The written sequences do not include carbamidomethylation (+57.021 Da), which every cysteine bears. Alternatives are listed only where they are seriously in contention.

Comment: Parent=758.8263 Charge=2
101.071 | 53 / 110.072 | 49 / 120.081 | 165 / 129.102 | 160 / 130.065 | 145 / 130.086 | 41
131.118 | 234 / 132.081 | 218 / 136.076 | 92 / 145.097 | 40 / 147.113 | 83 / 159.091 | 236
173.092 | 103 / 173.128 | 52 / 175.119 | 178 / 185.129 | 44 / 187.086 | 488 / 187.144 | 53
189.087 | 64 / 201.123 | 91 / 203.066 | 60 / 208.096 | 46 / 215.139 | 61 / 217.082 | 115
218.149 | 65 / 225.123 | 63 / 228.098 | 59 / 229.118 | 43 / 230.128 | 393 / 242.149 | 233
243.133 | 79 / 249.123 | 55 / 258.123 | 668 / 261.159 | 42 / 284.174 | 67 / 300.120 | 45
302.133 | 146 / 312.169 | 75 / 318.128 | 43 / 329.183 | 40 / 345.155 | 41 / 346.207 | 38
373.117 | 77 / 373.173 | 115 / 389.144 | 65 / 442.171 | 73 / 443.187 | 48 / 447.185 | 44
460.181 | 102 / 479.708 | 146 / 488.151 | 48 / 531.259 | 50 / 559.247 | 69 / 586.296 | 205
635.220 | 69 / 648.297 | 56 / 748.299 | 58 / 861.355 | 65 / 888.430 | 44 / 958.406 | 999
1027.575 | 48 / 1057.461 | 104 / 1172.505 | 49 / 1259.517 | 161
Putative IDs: {"AWSDVPCDFTYR": 0.99}
PTMs: only the fixed ones; Calculated mass: 1515.6453 Da; Mass error: -4.8 ppm; Intensity explained: 50%; Bonds covered: 7 of 11; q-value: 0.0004; Cleavage: one end was not made by the enzyme; Order not fixed by the main ion series: A1-W2, C7-D8, F9-Y11
Peaks accounted for:
175.119: y1
586.296: y4
861.355: y6
958.406: y7
479.708: y7²⁺
1172.505: y9
258.123: b2
345.155: b3
460.181: b4
559.247: b5
442.171: b4-H2O
230.128: a2
203.066: int. SD
249.123: int. FT
302.133: int. SDV
373.117: int. PCD
389.144: int. WSD
120.081: immonium F
136.076: immonium Y
159.091: immonium W

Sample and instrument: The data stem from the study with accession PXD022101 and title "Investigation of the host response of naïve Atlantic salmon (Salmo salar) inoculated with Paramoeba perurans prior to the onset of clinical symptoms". The biological source of the sample is Salmo salar. Digested with trypsin. Spectra were acquired by HCD fragmentation; the instrument was Q Exactive.